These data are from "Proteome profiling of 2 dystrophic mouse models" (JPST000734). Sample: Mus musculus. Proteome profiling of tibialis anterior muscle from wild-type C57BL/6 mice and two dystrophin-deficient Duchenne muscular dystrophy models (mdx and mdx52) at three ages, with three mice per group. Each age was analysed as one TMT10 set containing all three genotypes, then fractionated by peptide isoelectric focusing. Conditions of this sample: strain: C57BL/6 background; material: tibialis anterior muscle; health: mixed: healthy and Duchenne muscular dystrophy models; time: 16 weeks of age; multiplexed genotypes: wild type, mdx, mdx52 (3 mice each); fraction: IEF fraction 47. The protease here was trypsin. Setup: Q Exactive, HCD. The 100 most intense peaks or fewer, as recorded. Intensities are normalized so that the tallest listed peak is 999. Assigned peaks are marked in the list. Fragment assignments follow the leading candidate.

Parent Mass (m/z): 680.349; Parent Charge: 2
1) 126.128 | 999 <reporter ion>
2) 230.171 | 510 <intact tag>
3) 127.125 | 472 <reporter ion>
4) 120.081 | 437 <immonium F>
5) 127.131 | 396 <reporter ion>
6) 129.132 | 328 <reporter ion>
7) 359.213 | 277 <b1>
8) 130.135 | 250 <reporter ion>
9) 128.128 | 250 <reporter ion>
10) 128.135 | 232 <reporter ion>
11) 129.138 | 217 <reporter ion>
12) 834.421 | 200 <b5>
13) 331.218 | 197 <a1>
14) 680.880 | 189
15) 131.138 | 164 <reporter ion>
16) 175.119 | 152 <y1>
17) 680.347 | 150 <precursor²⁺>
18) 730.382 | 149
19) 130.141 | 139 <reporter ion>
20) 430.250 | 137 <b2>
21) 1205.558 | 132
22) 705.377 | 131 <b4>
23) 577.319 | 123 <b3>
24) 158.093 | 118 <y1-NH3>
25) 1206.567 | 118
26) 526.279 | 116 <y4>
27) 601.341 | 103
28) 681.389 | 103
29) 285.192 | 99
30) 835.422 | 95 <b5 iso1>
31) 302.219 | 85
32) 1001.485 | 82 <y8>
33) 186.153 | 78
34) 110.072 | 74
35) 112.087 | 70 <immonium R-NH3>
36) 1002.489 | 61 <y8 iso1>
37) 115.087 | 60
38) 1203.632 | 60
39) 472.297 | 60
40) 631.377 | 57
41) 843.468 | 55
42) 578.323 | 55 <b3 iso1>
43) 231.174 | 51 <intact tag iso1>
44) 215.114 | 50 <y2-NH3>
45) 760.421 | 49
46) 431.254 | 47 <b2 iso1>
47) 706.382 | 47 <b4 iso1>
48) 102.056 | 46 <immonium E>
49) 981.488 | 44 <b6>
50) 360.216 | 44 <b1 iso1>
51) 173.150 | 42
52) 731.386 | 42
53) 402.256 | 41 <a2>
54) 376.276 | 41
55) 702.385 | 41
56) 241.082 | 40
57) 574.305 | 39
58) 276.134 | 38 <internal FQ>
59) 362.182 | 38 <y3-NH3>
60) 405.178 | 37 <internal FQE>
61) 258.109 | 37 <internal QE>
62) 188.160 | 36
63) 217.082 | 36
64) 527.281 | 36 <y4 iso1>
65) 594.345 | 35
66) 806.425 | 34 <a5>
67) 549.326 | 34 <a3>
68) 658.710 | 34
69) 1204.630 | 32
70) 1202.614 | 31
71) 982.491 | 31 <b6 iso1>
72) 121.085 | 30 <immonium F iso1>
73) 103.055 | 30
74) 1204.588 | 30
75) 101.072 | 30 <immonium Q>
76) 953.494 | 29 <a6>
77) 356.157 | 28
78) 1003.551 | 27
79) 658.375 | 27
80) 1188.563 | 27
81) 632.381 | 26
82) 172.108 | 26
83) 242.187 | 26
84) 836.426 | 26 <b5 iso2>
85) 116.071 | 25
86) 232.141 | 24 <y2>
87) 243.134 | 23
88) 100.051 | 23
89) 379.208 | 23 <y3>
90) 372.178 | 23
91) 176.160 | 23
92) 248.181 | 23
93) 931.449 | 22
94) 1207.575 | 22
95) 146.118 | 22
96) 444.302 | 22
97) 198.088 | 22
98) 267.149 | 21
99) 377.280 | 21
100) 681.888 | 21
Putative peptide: (+229.16)-EAFQEFFGR
How sure: very strong
Other possibilities: none close
PTMs: a TMT 6/10/11-plex tag on the N-terminus
Cleavages seen: 8 of 8
Stretches of unproven order: none